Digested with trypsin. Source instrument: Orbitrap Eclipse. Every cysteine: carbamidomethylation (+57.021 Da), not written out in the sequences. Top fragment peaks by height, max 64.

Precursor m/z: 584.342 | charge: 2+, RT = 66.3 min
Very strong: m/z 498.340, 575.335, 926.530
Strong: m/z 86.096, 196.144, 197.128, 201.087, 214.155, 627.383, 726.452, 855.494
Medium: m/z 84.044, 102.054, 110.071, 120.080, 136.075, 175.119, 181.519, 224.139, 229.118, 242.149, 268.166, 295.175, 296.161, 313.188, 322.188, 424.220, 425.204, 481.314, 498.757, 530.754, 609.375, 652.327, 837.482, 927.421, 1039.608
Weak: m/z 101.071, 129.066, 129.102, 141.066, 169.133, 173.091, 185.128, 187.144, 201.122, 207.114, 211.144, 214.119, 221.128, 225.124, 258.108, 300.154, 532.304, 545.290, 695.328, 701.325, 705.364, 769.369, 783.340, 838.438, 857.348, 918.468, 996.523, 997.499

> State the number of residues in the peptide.
10 residues.

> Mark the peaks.
| m/z | ion |
|---|---|
| 175.119 | y1 +R |
| 498.340 | y4 +PLL |
| 627.383 | y5 +E |
| 726.452 | y6 +V |
| 855.494 | y7 +E |
| 926.530 | y8 +A |
| 1039.608 | y9 +L |
| 242.149 | b2 +QL |
| 313.188 | b3 +A |
| 481.314 | y4-NH3 |
| 609.375 | y5-H2O |
| 837.482 | y7-H2O |
| 224.139 | b2-H2O |
| 225.124 | b2-NH3 |
| 295.175 | b3-H2O |
| 296.161 | b3-NH3 |
| 424.220 | b4-H2O |
| 425.204 | b4-NH3 |
| 652.327 | b6-H2O |
| 101.071 | a1 |
| 214.155 | a2 |
| 575.335 | precursor-H2O++ |
| 173.091 | int(AE-CO) |
| 185.128 | int(LA) |
| 201.087 | int(AE) |
| 201.122 | int(EV-CO) |
| 211.144 | int(PL) |
| 229.118 | int(EV) |
| 300.154 | int(AEV) |
| 84.044 | E-H2O immonium |
| 86.096 | L/I immonium |
| 102.054 | E immonium |

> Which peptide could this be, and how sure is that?
1) QLAEVEPLLR (prob. 99%)

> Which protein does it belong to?
Dynein heavy chain, cytoplasmic (TGME49_294550, S8FCG7), residues 3467 to 3476.